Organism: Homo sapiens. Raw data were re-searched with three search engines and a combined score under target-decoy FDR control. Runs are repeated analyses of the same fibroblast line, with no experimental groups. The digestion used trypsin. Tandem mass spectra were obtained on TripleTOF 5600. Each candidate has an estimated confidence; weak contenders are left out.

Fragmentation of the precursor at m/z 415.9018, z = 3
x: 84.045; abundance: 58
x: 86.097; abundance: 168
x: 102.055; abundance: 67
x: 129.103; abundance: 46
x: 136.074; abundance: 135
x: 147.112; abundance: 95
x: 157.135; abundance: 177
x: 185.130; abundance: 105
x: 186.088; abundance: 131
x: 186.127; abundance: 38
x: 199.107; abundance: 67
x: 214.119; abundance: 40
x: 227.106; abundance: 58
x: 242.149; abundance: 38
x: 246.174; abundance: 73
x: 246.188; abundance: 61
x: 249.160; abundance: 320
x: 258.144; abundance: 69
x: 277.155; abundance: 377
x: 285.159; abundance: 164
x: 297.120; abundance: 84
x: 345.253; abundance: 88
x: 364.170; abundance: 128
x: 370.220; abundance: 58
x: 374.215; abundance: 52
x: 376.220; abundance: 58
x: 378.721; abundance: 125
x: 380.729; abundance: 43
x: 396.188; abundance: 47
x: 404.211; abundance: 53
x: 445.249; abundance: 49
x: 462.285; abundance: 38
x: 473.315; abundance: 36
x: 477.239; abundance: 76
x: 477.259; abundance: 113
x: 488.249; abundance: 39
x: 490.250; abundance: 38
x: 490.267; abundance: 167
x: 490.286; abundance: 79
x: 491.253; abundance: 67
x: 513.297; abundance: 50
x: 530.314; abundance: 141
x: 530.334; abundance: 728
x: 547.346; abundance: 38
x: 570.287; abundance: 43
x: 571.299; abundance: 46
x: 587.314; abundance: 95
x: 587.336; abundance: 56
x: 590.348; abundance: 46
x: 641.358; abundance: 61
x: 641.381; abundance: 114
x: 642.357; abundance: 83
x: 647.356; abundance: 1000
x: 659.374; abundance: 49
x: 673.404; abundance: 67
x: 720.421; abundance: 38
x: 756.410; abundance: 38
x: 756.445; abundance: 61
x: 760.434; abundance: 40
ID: YLVNPEGQVVK
Reliability: 99%
Runners-up: none found
Mods: none
Formula: C57H92N14O17
Precursor mass error: +5.7 ppm
Backbone bonds with an ion: 8 of 10
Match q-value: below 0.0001
Measured neutral mass: 1244.684 Da
Annotation:
- y1+, 147.11
- y3+, 345.25
- y4+, 473.32
- y5+, 530.33
- y6+, 659.37
- y7+, 756.41
- y7++, 378.72
- b2+, 277.16
- b3+, 376.22
- b4+, 490.27
- b5+, 587.31
- y1-H2O+, 129.10
- y5-NH3+, 513.30
- y6-H2O+, 641.36
- y6-NH3+, 642.36
- b5-NH3+, 570.29
- a2+, 249.16
- internal GQ, 186.09
- internal VN, 214.12
- internal GQV, 285.16
- Imm-E-H2O, 84.05
- Imm-L/I, 86.10
- Imm-E, 102.06
- Imm-Y, 136.07